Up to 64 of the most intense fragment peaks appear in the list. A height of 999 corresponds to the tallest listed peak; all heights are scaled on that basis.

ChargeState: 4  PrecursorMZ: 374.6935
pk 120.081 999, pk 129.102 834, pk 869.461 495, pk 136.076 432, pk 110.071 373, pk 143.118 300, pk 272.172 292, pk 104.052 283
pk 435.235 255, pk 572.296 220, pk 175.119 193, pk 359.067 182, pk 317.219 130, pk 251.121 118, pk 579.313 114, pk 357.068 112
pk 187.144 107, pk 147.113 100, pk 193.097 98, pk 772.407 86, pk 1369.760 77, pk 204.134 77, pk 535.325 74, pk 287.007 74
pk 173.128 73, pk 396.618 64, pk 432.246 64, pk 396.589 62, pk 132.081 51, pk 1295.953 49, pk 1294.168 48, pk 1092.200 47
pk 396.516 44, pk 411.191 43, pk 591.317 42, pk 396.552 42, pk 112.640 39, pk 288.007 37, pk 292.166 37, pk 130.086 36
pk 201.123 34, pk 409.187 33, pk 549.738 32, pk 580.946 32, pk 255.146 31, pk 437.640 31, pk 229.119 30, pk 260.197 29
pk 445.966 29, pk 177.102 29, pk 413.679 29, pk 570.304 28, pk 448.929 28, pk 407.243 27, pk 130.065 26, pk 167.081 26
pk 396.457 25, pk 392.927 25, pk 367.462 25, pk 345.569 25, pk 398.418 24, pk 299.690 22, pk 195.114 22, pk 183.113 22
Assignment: MFGYKPSIHYPR
Probability correct: 99%
Modifications: none; Chemical formula: C71H102N18O16S; Calculated monoisotopic mass: 1494.7442 Da; Precursor mass error: +0.5 ppm; Explained intensity: 53%; Cleavages seen: 6 of 11
Fragment annotation:
m/z 120.081: immonium F
m/z 869.461: y7+
m/z 136.076: immonium Y
m/z 110.071: immonium H
m/z 272.172: y2+
m/z 104.052: immonium M
m/z 435.235: y3+
m/z 572.296: y4+
m/z 175.119: y1+
m/z 251.121: a2+
m/z 772.407: y6+
m/z 173.128: int(SI-CO)
m/z 292.166: int(YK)
m/z 201.123: int(SI)
m/z 255.146: y2-NH3+
m/z 183.113: int(SI-H2O)

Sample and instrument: The sample was obtained from Schistosoma mansoni. Conditions of this sample: material: esophageal fragment; time: adult, 45 days after mouse infection. Protease for the digest: trypsin.